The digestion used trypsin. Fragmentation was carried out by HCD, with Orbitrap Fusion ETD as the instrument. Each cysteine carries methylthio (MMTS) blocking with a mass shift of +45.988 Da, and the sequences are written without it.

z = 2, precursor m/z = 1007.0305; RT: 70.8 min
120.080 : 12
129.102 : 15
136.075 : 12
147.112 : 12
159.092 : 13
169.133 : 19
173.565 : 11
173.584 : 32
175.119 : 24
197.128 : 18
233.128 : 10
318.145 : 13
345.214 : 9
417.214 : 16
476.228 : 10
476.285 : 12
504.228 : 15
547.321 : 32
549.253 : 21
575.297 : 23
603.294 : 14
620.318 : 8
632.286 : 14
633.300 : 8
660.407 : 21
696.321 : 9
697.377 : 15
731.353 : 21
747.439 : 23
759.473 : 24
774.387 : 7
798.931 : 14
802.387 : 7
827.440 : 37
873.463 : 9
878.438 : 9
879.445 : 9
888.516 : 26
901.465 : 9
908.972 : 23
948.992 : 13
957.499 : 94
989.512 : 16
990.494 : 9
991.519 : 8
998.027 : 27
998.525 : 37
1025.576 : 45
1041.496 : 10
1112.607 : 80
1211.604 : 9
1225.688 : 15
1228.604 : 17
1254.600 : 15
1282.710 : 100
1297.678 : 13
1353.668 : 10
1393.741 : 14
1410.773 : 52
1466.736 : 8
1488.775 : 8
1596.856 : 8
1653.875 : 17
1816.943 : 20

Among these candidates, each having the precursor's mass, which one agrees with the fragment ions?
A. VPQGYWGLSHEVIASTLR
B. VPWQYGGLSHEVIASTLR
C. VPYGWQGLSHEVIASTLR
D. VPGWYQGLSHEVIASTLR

C
In terms of matched b and y ions, the counts are 19 for A, 19 for B, 26 for C and 21 for D.

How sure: 99%
Annotated peaks: 1282.710 y12, 957.499 y17^2+, 1112.607 y10, 1410.773 y13, 1025.576 y9, 827.440 y15^2+, 998.525 precursor-NH3^2+, 547.321 y5, 998.027 precursor-H2O^2+, 888.516 y8, 759.473 y7, 175.119 y1, 575.297 a5, 908.972 y16^2+, 660.407 y6, 731.353 b6, 1816.943 y16, 169.133 a2, 197.128 b2, 1653.875 y15, 417.214 b4, 504.228 internal PYGW, 1225.688 y11, 1254.600 b11, 697.377 y13-NH3^2+, 798.931 y14^2+, 603.294 b5, 632.286 internal PYGWQ, 1393.741 y13-NH3, 318.145 internal PYG, 948.992 y17-NH3^2+, 159.092 imm(W), 476.285 y4, 136.075 imm(Y), 1353.668 b12, 873.463 a8, 901.465 b8, 1596.856 y14, 1466.736 b13